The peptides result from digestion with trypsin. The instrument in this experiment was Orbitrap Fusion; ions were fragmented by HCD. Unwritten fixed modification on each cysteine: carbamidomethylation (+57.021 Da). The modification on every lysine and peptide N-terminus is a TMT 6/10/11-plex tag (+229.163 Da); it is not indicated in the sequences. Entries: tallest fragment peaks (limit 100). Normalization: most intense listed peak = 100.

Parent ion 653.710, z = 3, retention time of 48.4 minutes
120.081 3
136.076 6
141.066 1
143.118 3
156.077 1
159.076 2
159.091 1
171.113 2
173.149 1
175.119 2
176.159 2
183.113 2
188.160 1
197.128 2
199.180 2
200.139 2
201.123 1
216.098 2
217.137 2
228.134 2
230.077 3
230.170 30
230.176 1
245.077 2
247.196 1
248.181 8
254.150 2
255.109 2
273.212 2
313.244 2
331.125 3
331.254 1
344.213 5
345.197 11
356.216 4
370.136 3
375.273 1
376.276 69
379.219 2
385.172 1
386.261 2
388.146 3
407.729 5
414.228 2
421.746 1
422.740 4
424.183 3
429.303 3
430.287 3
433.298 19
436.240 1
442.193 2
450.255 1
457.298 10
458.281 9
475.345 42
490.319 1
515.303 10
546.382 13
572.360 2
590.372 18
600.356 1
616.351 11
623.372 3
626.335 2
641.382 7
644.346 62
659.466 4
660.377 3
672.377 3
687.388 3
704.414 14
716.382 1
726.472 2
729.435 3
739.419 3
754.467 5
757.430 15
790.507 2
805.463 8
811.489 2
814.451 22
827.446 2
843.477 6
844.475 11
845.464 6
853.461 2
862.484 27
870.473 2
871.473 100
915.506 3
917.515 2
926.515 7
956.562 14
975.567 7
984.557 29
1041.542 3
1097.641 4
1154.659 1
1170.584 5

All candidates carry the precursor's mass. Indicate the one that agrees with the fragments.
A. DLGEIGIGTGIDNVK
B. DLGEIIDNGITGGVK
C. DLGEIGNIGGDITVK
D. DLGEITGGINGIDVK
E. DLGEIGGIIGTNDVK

E. Looking at matched b and y ions, we get 11 for A, 7 for B, 8 for C, 9 for D and 17 for E.

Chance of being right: 99%
Fragment assignments:
- y1, 376.28
- y2, 475.35
- y3, 590.37
- y4, 704.41
- y5, 805.46
- y6, 862.48
- y7, 975.57
- b1, 345.20
- b2, 458.28
- b3, 515.30
- b4, 644.35
- b5, 757.43
- b6, 814.45
- b7, 871.47
- b8, 984.56
- b9, 1097.64
- b10, 1154.66
- y3-H2O, 572.36
- y4-NH3, 687.39
- y6-H2O, 844.48
- y6-NH3, 845.46
- y6-H2O^2, 422.74
- b4-H2O, 626.34
- b5-H2O, 739.42
- b7-H2O, 853.46
- a2, 430.29
- a4, 616.35
- a5, 729.44
- a7, 843.48
- a8, 956.56
- int(GT-H2O), 141.07
- int(LG-CO), 143.12
- int(GT), 159.08
- int(LG), 171.11
- int(TN), 216.10
- int(IGG), 228.13
- int(ND), 230.08
- int(TND), 331.13
- int(GTND), 388.15
- whole tag, 230.17